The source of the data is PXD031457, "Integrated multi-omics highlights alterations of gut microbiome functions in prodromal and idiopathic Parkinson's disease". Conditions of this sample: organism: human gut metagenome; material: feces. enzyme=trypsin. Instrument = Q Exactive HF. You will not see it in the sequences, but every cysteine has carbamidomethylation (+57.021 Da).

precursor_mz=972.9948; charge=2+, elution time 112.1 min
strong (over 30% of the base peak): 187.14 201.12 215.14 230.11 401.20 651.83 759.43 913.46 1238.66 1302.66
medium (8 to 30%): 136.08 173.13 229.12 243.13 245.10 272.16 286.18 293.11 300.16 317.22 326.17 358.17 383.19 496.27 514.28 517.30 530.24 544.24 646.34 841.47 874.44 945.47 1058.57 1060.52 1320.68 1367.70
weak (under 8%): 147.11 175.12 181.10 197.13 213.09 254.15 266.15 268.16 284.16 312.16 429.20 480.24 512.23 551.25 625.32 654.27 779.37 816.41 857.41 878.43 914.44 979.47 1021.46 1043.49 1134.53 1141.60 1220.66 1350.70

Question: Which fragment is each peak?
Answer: 1238.66 (y12-64), 913.46 (y17-18(2+)), 187.14 (a2), 1302.66 (y12), 215.14 (b2), 401.20 (b4), 651.83 (y12(2+)), 759.43 (y7), 201.12 (int DL-28), 383.19 (b4-18), 300.16 (int LAD), 945.47 (y9), 517.30 (y5), 243.13 (int LE), 245.10 (int PM[+15.9949]), 874.44 (y8), 1058.57 (y10), 1367.70 (y13-64), 646.34 (y6), 286.18 (b3), 496.27 (b5-18), 229.12 (int DL), 544.24 (int PM[+15.9949]LAD), 317.22 (y3), 514.28 (b5), 429.20 (int ADLE), 625.32 (b6-18), 197.13 (b2-18), 147.11 (y1), 1141.60 (y11-64), 268.16 (b3-18)

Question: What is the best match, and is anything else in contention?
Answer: TLADLEPM[+15.9949]LADLEAEGLK (secure)

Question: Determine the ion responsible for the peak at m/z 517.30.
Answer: m/z 517.30 is due to y5, that is, the last 5 residues (AEGLK), charge 1+.

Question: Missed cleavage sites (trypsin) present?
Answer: No, none.